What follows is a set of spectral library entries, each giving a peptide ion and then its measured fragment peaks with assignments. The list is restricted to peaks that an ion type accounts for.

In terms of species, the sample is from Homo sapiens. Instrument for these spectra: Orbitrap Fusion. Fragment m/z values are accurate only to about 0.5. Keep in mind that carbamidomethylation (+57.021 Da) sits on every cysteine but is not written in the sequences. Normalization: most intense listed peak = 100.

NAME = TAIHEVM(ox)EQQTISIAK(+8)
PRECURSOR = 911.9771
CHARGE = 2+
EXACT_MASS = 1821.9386
MZ | Relative | Ion
:-: | :-: | :-:
155.04 | 55 | y1 or b2-H2O
173.09 | 43 | b2
226.10 | 69 | y2
339.27 | 30 | y3
395.25 | 40 | a4
423.15 | 59 | b4
426.24 | 78 | y4
539.29 | 32 | y5
552.25 | 92 | b5
553.23 | 44 | b5+i
592.47 | 28 | b10(2+)
640.43 | 34 | y6
651.30 | 68 | b6
652.26 | 29 | b6+i
769.63 | 100 | y13(2+)
798.35 | 44 | b7
826.13 | 30 | y14(2+)
1055.41 | 31 | b9
1172.47 | 29 | y10
1271.52 | 41 | y11
1272.53 | 27 | y11+i
1400.61 | 30 | y12
Chance of being right: 0.99

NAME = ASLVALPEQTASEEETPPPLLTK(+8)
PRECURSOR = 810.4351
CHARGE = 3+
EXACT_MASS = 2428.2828
MZ | Relative | Ion
:-: | :-: | :-:
185.10 | 13 | y3(2+)
254.11 | 29 | b3-H2O
256.09 | 12 | y2
272.06 | 17 | b3
343.19 | 22 | a4
353.21 | 18 | b4-H2O
369.26 | 15 | y3
371.16 | 18 | b4
387.41 | 20 | y7(2+)
424.19 | 13 | b5-H2O
442.22 | 18 | b5
537.26 | 13 | b6-H2O
555.32 | 10 | b6
579.33 | 17 | y5
676.43 | 46 | y6
677.42 | 16 | y6+i
755.39 | 9 | y7-H2O
773.44 | 100 | y7
774.43 | 48 | y7+i
804.34 | 12 | precursor-H2O(3+)
874.52 | 21 | y8
875.43 | 12 | y8+i
909.51 | 8 | b9
938.19 | 13 | y17(2+)
1003.45 | 13 | y9
1132.48 | 11 | y10
1133.47 | 9 | y10+i
1348.62 | 12 | y12
Chance of being right: 0.99

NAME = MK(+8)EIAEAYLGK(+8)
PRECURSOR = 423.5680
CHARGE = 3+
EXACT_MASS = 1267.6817
MZ | Relative | Ion
:-: | :-: | :-:
136.08 | 91 | immonium Y
155.09 | 32 | y1
194.16 | 28 | y2-H2O
212.14 | 100 | y2
268.18 | 16 | b2
325.20 | 58 | y3
379.17 | 11 | b3-H2O
397.17 | 22 | b3
488.25 | 26 | y4
489.24 | 5 | y4+i
510.23 | 8 | b4
559.28 | 22 | y5
569.27 | 6 | y10(2+)
581.27 | 6 | b5
688.34 | 7 | y6
Chance of being right: 0.99